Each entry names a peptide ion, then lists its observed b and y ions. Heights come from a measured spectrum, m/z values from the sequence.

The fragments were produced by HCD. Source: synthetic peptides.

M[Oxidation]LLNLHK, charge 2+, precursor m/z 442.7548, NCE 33
mz=147.113 int=52 (y1)
mz=261.127 int=27 (b2)
mz=284.172 int=77 (y2)
mz=312.695 int=4 (y5++)
mz=369.237 int=3 (y6++)
mz=374.211 int=10 (b3)
mz=397.256 int=22 (y3)
mz=488.254 int=8 (b4)
mz=511.299 int=42 (y4)
mz=601.338 int=14 (b5)
mz=624.383 int=100 (y5)
mz=737.467 int=27 (y6)
mz=738.397 int=4 (b6)

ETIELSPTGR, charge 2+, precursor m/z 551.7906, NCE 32
mz=175.119 int=100 (y1)
mz=231.098 int=24 (b2)
mz=232.140 int=6 (y2)
mz=259.140 int=5 (y5++)
mz=344.182 int=11 (b3)
mz=380.203 int=5 (y7++)
mz=430.241 int=51 (y4)
mz=436.745 int=1 (y8++)
mz=517.273 int=94 (y5)
mz=586.308 int=4 (b5)
mz=630.357 int=80 (y6)
mz=673.340 int=1 (b6)
mz=759.400 int=59 (y7)
mz=872.484 int=22 (y8)
mz=928.462 int=2 (b9)

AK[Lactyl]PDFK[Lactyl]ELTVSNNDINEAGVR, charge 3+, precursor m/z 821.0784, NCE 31
mz=175.119 int=100 (y1)
mz=266.148 int=7 (y5++)
mz=272.160 int=32 (b2)
mz=274.187 int=1 (y2)
mz=323.169 int=1 (y6++)
mz=331.209 int=1 (y3)
mz=369.213 int=10 (b3)
mz=402.246 int=21 (y4)
mz=416.216 int=3 (b6++)
mz=480.737 int=5 (b7++)
mz=484.240 int=4 (b4)
mz=531.289 int=14 (y5)
mz=537.279 int=3 (b8++)
mz=587.803 int=4 (b9++)
mz=594.784 int=1 (y11++)
mz=631.309 int=1 (b5)
mz=637.337 int=1 (b10++)
mz=645.331 int=27 (y6)
mz=758.416 int=17 (y7)
mz=831.425 int=6 (b6)
mz=873.442 int=16 (y8)
mz=960.467 int=5 (b7)
mz=965.973 int=4 (b16++)
mz=987.485 int=10 (y9)
mz=1030.495 int=2 (b17++)
mz=1047.011 int=4 (y18++)
mz=1073.551 int=12 (b8)
mz=1101.528 int=10 (y10)
mz=1174.599 int=2 (b9)
mz=1188.560 int=32 (y11)
mz=1195.595 int=1 (y20++)
mz=1388.676 int=4 (y13)
mz=1501.760 int=4 (y14)

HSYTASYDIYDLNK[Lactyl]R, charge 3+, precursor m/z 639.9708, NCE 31
mz=175.119 int=31 (y1)
mz=225.098 int=20 (b2)
mz=245.143 int=7 (y3++)
mz=301.685 int=1 (y4++)
mz=324.143 int=4 (b6++)
mz=375.235 int=16 (y2)
mz=388.162 int=6 (b3)
mz=405.674 int=2 (b7++)
mz=440.730 int=7 (y6++)
mz=489.209 int=11 (b4)
mz=489.278 int=37 (y3)
mz=497.272 int=3 (y7++)
mz=519.730 int=2 (b9++)
mz=560.246 int=24 (b5)
mz=602.362 int=58 (y4)
mz=636.317 int=1 (y9++)
mz=647.278 int=26 (b6)
mz=717.389 int=90 (y5)
mz=772.339 int=1 (b13++)
mz=810.342 int=5 (b7)
mz=847.407 int=3 (y13++)
mz=872.397 int=1 (b14++)
mz=880.452 int=100 (y6)
mz=925.369 int=87 (b8)
mz=993.536 int=15 (y7)
mz=1038.453 int=15 (b9)
mz=1108.563 int=10 (y8)
mz=1201.516 int=1 (b10)
mz=1271.627 int=2 (y9)
mz=1316.543 int=4 (b11)

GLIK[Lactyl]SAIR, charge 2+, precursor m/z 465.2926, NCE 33
mz=171.113 int=13 (b2)
mz=175.119 int=26 (y1)
mz=284.197 int=3 (b3)
mz=288.203 int=5 (y2)
mz=323.698 int=5 (y5++)
mz=359.240 int=10 (y3)
mz=380.240 int=9 (y6++)
mz=436.782 int=1 (y7++)
mz=446.272 int=69 (y4)
mz=484.313 int=1 (b4)
mz=646.388 int=100 (y5)
mz=759.472 int=56 (y6)

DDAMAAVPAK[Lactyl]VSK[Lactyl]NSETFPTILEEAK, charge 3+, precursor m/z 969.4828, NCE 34
mz=147.113 int=11 (y1)
mz=218.150 int=12 (y2)
mz=231.061 int=43 (b2)
mz=302.098 int=75 (b3)
mz=347.193 int=14 (y3)
mz=433.139 int=17 (b4)
mz=476.235 int=30 (y4)
mz=504.176 int=41 (b5)
mz=575.213 int=48 (b6)
mz=589.319 int=39 (y5)
mz=674.281 int=12 (b7)
mz=803.451 int=10 (y7)
mz=900.504 int=100 (y8)
mz=1047.572 int=27 (y9)
mz=1148.620 int=38 (y10)
mz=1364.694 int=19 (y12)
mz=1478.737 int=32 (y13)
mz=1765.885 int=12 (y15)

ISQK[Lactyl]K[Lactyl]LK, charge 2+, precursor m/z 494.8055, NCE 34
mz=147.113 int=15 (y1)
mz=201.123 int=12 (b2)
mz=260.197 int=9 (y2)
mz=329.182 int=4 (b3)
mz=394.747 int=2 (y5++)
mz=438.263 int=5 (y6++)
mz=460.313 int=24 (y3)
mz=529.298 int=7 (b4)
mz=660.429 int=35 (y4)
mz=729.414 int=5 (b5)
mz=788.488 int=22 (y5)
mz=842.498 int=1 (b6)
mz=875.520 int=100 (y6)

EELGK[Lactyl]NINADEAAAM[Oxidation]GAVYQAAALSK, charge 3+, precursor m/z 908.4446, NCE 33
mz=147.113 int=21 (y1)
mz=234.145 int=37 (y2)
mz=259.092 int=30 (b2)
mz=347.229 int=21 (y3)
mz=372.182 int=13 (b6++)
mz=418.266 int=26 (y4)
mz=489.303 int=22 (y5)
mz=560.340 int=39 (y6)
mz=613.316 int=11 (y12++)
mz=629.314 int=32 (b5)
mz=643.299 int=17 (b11++)
mz=678.818 int=21 (b12++)
mz=684.353 int=9 (y14++)
mz=688.399 int=20 (y7)
mz=714.336 int=16 (b13++)
mz=743.357 int=18 (b6)
mz=851.462 int=87 (y8)
mz=851.883 int=9 (b16++)
mz=856.441 int=21 (b7)
mz=950.531 int=71 (y9)
mz=970.484 int=15 (b8)
mz=1021.568 int=28 (y10)
mz=1041.521 int=20 (b9)
mz=1078.589 int=100 (y11)
mz=1156.548 int=16 (b10)
mz=1225.625 int=34 (y12)
mz=1285.591 int=10 (b11)
mz=1296.662 int=22 (y13)
mz=1356.628 int=11 (b12)